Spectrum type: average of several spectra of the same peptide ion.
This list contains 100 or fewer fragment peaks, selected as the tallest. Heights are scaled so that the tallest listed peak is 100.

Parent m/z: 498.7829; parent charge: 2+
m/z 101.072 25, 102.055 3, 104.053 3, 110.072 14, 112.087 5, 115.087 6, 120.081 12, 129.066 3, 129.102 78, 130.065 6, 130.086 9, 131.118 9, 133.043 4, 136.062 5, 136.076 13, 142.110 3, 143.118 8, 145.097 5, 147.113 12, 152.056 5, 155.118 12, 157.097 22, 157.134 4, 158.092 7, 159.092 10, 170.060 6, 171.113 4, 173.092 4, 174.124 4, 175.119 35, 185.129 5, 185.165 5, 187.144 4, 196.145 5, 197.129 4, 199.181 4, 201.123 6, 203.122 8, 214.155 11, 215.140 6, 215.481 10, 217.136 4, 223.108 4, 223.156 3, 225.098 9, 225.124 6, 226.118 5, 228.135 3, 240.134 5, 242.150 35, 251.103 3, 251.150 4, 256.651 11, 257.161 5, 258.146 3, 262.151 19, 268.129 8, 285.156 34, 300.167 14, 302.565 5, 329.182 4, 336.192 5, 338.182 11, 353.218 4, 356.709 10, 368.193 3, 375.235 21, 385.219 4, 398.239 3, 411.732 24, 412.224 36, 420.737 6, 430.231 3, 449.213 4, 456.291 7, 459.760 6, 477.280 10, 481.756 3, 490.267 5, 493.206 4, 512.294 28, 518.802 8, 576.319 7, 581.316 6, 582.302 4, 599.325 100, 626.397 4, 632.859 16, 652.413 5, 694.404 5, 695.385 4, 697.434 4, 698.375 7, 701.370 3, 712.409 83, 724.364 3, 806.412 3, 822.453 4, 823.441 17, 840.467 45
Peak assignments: y(1) +R 175.119, y(2) +S 262.151, y(3) +I 375.235, y(4) +H 512.294, y(4)^2 256.651, y(5) +S 599.325, y(5)^2 300.167, y(6) +I 712.409, y(6)^2 356.709, y(7) +Q 840.467, y(7)^2 420.737, b(1) +[+43.0058]-I 157.097, b(2) +Q 285.156, b(3) +I 398.239, b(7) 822.453, y(1)-17 158.092, y(5)-18 581.316, y(5)-17 582.302, y(6)-18 694.404, y(6)-17 695.385, y(7)-17 823.441, y(7)-17^2 412.224, b(2)-17 268.129, a(1) 129.102, a(2) 257.161, prec-17^2 490.267, internal-IS 201.123, internal-QI-28 214.155, internal-HI-28 223.156, internal-SH 225.098, internal-QI 242.150, internal-HI 251.150, internal-QIS 329.182, internal-ISH 338.182, Q immonium 101.072, H immonium 110.072, R-17 immonium 112.087
Sequence: [+43.0058]-IQISHISR (99%)
PTMs: carbamylation on the N-terminus
Formula: C42H73N15O13
Calculated mass: 995.5512 Da
Share of listed intensity explained: 66%
Residues whose order the peaks leave open: none

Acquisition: Sample from Escherichia coli. Fragmented by HCD.